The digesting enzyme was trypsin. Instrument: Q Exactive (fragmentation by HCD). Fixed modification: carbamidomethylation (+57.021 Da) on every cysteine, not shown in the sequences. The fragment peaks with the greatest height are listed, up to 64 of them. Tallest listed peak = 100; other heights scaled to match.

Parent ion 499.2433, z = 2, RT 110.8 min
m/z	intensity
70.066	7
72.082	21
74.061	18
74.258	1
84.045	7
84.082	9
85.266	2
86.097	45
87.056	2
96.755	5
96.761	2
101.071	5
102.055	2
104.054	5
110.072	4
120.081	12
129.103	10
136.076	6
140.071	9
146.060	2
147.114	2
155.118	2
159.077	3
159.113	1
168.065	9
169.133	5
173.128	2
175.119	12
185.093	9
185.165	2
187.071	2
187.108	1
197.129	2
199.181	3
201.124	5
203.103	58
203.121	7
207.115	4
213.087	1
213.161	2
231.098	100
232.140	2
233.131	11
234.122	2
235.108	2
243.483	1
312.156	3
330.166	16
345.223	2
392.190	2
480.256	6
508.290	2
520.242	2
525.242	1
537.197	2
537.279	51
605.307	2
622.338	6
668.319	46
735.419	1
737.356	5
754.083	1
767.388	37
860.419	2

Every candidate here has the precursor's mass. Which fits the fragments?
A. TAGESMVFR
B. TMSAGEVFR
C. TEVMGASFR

C (TEVMGASFR). Count of matched b and y ions: 1 for A, 1 for B and 7 for C.

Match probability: 99%
Peaks accounted for: y1 at 175.119, y4 at 480.256, y5 at 537.279, y6 at 668.319, y7 at 767.388, b2 at 231.098, b3 at 330.166, y3-NH3 at 392.190, b2-H2O at 213.087, b3-H2O at 312.156, a1 at 74.061, a2 at 203.103, internal-AS at 159.077, internal-SF at 235.108, imm(V) at 72.082, imm(E-H2O) at 84.045, imm(E) at 102.055, imm(M) at 104.054, imm(F) at 120.081